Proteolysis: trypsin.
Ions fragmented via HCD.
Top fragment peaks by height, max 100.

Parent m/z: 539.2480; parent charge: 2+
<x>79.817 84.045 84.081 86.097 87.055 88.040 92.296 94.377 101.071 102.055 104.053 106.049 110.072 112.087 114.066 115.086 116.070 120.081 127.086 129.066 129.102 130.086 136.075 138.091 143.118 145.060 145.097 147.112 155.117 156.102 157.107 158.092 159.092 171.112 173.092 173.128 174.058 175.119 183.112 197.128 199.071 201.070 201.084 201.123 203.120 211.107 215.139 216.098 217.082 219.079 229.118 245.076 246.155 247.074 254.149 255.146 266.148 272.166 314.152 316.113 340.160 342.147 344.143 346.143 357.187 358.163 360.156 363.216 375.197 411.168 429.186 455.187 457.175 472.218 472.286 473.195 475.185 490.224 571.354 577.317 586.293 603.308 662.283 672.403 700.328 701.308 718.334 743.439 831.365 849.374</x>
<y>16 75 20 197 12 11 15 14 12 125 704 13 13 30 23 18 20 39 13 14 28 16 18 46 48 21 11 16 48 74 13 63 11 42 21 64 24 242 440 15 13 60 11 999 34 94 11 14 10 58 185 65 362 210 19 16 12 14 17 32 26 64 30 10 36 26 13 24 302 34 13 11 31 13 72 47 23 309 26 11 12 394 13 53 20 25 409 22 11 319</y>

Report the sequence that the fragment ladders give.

The precursor sits at m/z 539.2480 with charge 2+, so the neutral mass is 1076.481 Da.

y series read C-terminus first; origin at water plus a proton (19.018):
y1 175.119: +156.101 = R
y2 246.155: +71.036 = A
y3 375.197: +129.042 = E
y4 490.224: +115.027 = D
y5 603.308: +113.084 = L/I
y6 718.334: +115.026 = D
y7 849.374: +131.040 = M
Step from the final y ion to the whole peptide (MH+): 228.11 = tentatively D + L/I, or E + V, order unknown

Stepping through the b ions from the N-terminus, beginning from a proton (1.007):
b2 229.118: +228.111 = tentatively D + L/I, or E + V, or M + P, order unknown
b3 360.156: +131.038 = M
b4 475.185: +115.029 = D

So far the sequence reads <228.111>MDLDEAR, with masses in place of the unread parts. Mass does not tell L from I, so L stands for either.

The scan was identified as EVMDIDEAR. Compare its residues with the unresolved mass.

- EV: calculated 228.111, observed 228.111
The peptide's calculated mass is 1076.481 Da.

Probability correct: 0.99
Peak annotations: 84.05: imm. E-H2O, 86.10: imm. L/I, 88.04: imm. D, 102.06: a1, 104.05: imm. M, 112.09: imm. R-NH3, 157.11: y1-H2O, 158.09: y1-NH3, 173.09: int(EA-CO), 175.12: y1, 201.08: int(EA), 201.12: a2, 211.11: b2-H2O, 217.08: int(DE-CO), 219.08: int(MD-CO), 229.12: b2, 245.08: int(DE), 246.16: y2, 247.07: int(MD), 316.11: int(DEA), 342.15: b3-H2O, 344.14: int(DID), 346.14: int(VMD), 357.19: y3-H2O, 360.16: b3, 375.20: y3, 457.18: b4-H2O, 472.22: y4-H2O, 473.20: y4-NH3, 475.19: b4, 490.22: y4, 603.31: y5, 700.33: y6-H2O, 701.31: y6-NH3, 718.33: y6, 831.37: y7-H2O, 849.37: y7